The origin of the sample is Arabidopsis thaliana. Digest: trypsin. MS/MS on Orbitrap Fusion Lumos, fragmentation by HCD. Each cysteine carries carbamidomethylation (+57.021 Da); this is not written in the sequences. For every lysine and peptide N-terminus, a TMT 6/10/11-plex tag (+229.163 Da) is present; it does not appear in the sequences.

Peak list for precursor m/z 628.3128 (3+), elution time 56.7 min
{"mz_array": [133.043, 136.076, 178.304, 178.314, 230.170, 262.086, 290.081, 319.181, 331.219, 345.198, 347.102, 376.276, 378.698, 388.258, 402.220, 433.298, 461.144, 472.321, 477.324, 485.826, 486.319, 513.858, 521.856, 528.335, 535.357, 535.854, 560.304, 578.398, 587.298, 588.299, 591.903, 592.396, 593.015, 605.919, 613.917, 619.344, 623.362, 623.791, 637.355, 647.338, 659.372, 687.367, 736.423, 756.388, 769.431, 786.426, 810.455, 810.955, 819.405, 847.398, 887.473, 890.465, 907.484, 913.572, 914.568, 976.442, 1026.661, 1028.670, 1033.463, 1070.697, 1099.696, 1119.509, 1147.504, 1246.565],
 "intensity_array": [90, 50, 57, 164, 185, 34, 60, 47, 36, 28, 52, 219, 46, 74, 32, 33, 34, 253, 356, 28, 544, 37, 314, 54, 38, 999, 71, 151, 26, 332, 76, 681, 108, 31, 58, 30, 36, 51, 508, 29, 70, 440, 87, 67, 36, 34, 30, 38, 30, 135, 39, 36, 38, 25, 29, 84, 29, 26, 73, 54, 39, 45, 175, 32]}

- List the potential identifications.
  {"DGWVCEGNVCTK": "99%"}

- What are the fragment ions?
  m/z 376.276: y1
m/z 477.324: y2
m/z 637.355: y3
m/z 319.181: y3²⁺
m/z 736.423: y4
m/z 907.484: y6
m/z 345.198: b1
m/z 402.220: b2
m/z 588.299: b3
m/z 687.367: b4
m/z 847.398: b5
m/z 976.442: b6
m/z 1033.463: b7
m/z 1147.504: b8
m/z 1246.565: b9
m/z 619.344: y3-H2O
m/z 890.465: y6-NH3
m/z 560.304: a3
m/z 659.372: a4
m/z 819.405: a5
m/z 1119.509: a8
m/z 347.102: internal-CEG
m/z 461.144: internal-CEGN
m/z 133.043: C(cam) immonium
m/z 230.170: cleaved tag